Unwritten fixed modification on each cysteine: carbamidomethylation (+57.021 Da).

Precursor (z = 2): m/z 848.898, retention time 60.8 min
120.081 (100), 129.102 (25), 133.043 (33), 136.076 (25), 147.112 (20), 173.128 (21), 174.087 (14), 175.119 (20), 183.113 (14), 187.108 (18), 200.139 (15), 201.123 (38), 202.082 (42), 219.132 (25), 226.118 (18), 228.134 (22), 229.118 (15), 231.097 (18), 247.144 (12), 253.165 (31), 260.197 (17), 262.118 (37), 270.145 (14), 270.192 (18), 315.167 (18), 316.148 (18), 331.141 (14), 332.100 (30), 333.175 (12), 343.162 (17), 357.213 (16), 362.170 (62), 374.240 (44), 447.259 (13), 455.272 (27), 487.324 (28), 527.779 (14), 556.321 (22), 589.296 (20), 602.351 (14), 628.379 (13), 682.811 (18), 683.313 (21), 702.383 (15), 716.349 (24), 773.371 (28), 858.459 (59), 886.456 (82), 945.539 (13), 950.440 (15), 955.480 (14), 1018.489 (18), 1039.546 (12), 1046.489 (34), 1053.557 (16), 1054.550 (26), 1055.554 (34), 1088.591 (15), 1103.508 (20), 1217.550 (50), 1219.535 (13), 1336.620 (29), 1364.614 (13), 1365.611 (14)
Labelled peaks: 219.13: y2, 333.18: y3, 270.19: b2, 455.27: b4, 556.32: b5, 716.35: b6, 773.37: b7, 886.46: b8, 1046.49: b9, 1103.51: b10, 1217.55: b11, 1364.61: b12, 682.81: b12++, 201.12: y2-H2O, 315.17: y3-H2O, 316.15: y3-NH3, 253.17: b2-NH3, 858.46: a8, 1018.49: a9, 1336.62: a12, 331.14: internal CGL, 332.10: internal CGN, 120.08: Imm-F, 133.04: Imm-C(cam), 683.31: b12++ isotope, 1365.61: b12 isotope
Hits:
- LRGQTCGLCGNFNSI: 0.99
PTMs: only the fixed ones
Formula: C69H113N23O23S2
Theoretical neutral mass: 1695.7821 Da
Explained intensity: 51%
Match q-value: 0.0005
Taxon: Homo sapiens

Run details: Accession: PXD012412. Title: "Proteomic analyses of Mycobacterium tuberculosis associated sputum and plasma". Species listed for the study: Mycobacterium tuberculosis and Homo sapiens. Experimental condition: extract: FASP tryptic digest. Digested with trypsin. Spectra were recorded on Q Exactive using HCD fragmentation.